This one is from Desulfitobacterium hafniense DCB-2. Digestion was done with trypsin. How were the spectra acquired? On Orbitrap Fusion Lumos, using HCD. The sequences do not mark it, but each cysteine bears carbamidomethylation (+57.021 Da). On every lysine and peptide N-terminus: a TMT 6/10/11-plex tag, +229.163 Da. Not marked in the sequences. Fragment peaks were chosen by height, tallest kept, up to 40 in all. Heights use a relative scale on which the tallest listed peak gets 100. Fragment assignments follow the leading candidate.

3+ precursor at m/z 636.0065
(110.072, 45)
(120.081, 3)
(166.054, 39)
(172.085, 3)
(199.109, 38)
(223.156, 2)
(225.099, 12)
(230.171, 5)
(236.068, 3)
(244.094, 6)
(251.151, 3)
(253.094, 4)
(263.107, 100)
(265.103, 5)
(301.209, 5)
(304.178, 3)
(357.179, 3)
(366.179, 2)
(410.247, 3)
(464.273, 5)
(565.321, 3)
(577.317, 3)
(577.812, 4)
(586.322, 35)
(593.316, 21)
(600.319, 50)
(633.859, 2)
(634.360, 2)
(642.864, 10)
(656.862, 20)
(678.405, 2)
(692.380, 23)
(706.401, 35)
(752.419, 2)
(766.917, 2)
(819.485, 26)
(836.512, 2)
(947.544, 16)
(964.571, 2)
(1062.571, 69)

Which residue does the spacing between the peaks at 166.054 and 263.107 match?
Taking the difference yields 97.053, in agreement with proline (P), residue mass 97.053.

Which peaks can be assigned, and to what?
110.072 immonium H, 120.081 immonium F, 166.054 y1+, 199.109 y2-CH4SO+, 223.156 internal-HL-CO, 225.099 internal-DH-CO, 230.171 whole tag, 244.094 internal-QD, 251.151 internal-HL, 253.094 internal-DH, 263.107 y2+, 301.209 b1+, 357.179 internal-LQD, 366.179 internal-DHL, 464.273 b2+, 565.321 a3+, 593.316 b3+, 600.319 b8++, 656.862 b9++, 678.405 a4+, 692.380 b10++, 706.401 b4+, 819.485 b5+, 947.544 b6+, 1062.571 b7+

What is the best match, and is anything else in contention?
AYELLQDHLAFIPM[Oxidation]
ID confidence: 0.98
Alternative assignments: none